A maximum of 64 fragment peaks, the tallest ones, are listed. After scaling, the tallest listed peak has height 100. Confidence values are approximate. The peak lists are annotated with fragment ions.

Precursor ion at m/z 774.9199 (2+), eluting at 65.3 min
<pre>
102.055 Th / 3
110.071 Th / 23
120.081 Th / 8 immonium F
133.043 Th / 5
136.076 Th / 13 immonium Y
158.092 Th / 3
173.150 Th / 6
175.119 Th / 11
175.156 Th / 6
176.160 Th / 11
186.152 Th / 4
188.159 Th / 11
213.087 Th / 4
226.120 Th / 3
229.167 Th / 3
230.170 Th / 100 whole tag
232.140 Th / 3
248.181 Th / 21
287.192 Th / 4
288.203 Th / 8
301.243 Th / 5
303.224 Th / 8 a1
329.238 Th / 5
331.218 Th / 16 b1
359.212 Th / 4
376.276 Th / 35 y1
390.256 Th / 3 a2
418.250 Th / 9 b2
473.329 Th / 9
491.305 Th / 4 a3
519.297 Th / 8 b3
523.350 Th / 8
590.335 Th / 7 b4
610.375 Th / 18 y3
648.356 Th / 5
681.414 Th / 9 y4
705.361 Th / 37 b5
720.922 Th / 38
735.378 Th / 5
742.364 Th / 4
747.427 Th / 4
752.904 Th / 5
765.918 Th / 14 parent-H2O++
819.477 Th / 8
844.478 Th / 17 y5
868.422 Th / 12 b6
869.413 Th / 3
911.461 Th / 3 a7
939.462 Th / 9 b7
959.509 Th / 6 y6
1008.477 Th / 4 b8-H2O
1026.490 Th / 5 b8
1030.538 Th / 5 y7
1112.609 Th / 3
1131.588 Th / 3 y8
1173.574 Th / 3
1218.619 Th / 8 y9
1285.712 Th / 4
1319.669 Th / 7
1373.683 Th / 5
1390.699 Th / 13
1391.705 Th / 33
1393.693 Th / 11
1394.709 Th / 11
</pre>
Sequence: [TMT6plex]-TSTADYASFK[TMT6plex] (confidence 0.99)
Calculated mass: 1547.8237 Da | Protein: Fibrinogen gamma-B chain (FGG, P12799) | Protein positions: 282-291 | Order taken from the database: none

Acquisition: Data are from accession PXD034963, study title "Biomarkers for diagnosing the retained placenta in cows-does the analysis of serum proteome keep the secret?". Sample organism: Bos taurus. Sample conditions: material: serum; time: 12-24 h after calving; mixed groups: retained placenta and physiologic puerperium samples plus pooled internal standard. Protease: trypsin. These spectra were measured on Q Exactive.